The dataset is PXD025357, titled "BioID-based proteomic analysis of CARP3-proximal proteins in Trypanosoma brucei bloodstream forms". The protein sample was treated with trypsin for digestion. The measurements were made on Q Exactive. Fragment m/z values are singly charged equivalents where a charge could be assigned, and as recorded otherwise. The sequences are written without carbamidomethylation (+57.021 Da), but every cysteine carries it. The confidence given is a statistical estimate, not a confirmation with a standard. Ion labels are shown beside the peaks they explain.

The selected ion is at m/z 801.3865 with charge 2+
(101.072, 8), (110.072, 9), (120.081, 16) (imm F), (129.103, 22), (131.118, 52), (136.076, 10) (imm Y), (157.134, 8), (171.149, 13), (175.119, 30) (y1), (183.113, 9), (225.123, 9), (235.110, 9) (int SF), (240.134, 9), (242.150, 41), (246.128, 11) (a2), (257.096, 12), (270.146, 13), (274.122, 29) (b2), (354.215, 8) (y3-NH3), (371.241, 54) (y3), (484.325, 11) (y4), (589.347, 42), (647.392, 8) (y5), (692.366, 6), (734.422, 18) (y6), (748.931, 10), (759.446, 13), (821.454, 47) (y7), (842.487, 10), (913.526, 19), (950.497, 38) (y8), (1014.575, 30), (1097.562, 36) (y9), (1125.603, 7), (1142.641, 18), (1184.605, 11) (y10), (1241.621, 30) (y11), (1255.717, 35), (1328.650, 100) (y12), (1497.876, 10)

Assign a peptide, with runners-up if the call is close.
LCSGSFESSYLPVR
Assignment confidence: 0.99

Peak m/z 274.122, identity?
m/z 274.122 is b2: the first 2 residues (LC), charge 1+.

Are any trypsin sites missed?
None.

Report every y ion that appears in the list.
y1, y3, y4, y5, y6, y7, y8, y9, y10, y11 and y12.

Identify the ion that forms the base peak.
m/z 1328.650 corresponds to y12, i.e. the last 12 residues (SGSFESSYLPVR), charge 1+.